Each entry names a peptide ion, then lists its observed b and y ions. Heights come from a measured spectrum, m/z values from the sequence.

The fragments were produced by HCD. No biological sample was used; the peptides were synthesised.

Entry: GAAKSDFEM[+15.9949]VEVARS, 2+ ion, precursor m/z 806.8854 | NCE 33
129.066 [276] "b2", 200.103 [156] "b3", 262.151 [115] "y2", 328.198 [224] "b4",
333.188 [303] "y3", 415.230 [374] "b5", 432.257 [380] "y4", 477.205 [37] "b9++",
530.257 [286] "b6", 561.299 [413] "y5", 660.367 [311] "y6", 677.325 [96] "b7",
707.338 [573] "y12++", 742.856 [268] "y13++", 754.364 [73] "b14++", 778.375 [59] "y14++",
807.403 [977] "y7", 936.445 [279] "y8", 953.403 [50] "b9", 1083.514 [300] "y9",
1181.514 [66] "b11", 1198.541 [406] "y10", 1285.573 [999] "y11", 1413.668 [88] "y12",
1484.705 [25] "y13"

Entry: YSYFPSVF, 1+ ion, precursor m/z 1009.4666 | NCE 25
166.086 [6] "y1", 251.103 [22] "b2", 265.155 [70] "y2", 352.187 [21] "y3",
414.166 [151] "b3", 449.239 [999] "y4", 561.234 [86] "b4", 596.308 [164] "y5",
658.287 [23] "b5", 745.319 [23] "b6", 759.371 [13] "y6", 844.388 [67] "b7"

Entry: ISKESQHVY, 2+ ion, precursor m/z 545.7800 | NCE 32
182.081 [480] "y1", 201.123 [179] "b2", 281.150 [334] "y2", 405.709 [815] "b7++",
418.208 [362] "y3", 445.722 [493] "y7++", 458.261 [137] "b4", 489.238 [999] "y8++",
545.293 [231] "b5", 633.299 [420] "y5", 673.352 [213] "b6", 762.342 [614] "y6",
810.410 [503] "b7", 890.437 [447] "y7", 977.469 [660] "y8"

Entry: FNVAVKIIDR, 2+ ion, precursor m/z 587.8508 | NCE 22
175.119 [775] "y1", 262.119 [999] "b2", 290.146 [100] "y2", 361.187 [696] "b3",
403.230 [210] "y3", 407.761 [173] "y7++", 432.224 [420] "b4", 457.295 [764] "y8++",
514.317 [329] "y9++", 516.314 [515] "y4", 531.293 [436] "b5", 644.409 [823] "y5",
659.388 [62] "b6", 743.477 [507] "y6", 772.472 [108] "b7", 814.515 [855] "y7",
885.556 [73] "b8", 913.583 [258] "y8", 1000.583 [383] "b9"

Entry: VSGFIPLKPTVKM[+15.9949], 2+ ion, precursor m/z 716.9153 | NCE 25
166.053 [146] "y1", 187.108 [40] "b2", 244.129 [46] "b3", 294.148 [144] "y2",
391.198 [461] "b4", 393.217 [21] "y3", 465.278 [195] "y8++", 494.264 [3] "y4",
504.282 [382] "b5", 521.820 [130] "y9++", 591.317 [166] "y5", 595.354 [23] "y10++",
601.334 [19] "b6", 623.865 [130] "y11++", 634.392 [47] "b12++", 667.381 [119] "y12++",
714.419 [20] "b7", 719.412 [55] "y6", 832.496 [25] "y7", 842.513 [17] "b8",
929.549 [999] "y8", 1040.614 [15] "b10", 1042.633 [87] "y9", 1139.682 [70] "b11",
1189.701 [6] "y10", 1246.723 [12] "y11", 1267.777 [42] "b12", 1333.755 [7] "y12"

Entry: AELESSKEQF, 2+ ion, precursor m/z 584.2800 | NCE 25
166.086 [232] "y1", 201.087 [999] "b2", 294.145 [50] "y2", 314.171 [316] "b3",
423.187 [21] "y3", 427.698 [12] "y7++", 437.711 [16] "b8++", 443.214 [159] "b4",
484.240 [336] "y8++", 501.741 [79] "b9++", 530.246 [38] "b5", 548.761 [24] "y9++",
551.282 [89] "y4", 617.278 [17] "b6", 638.314 [224] "y5", 725.346 [914] "y6",
745.373 [21] "b7", 854.389 [714] "y7", 874.415 [120] "b8", 967.473 [654] "y8",
1002.474 [212] "b9", 1096.516 [12] "y9"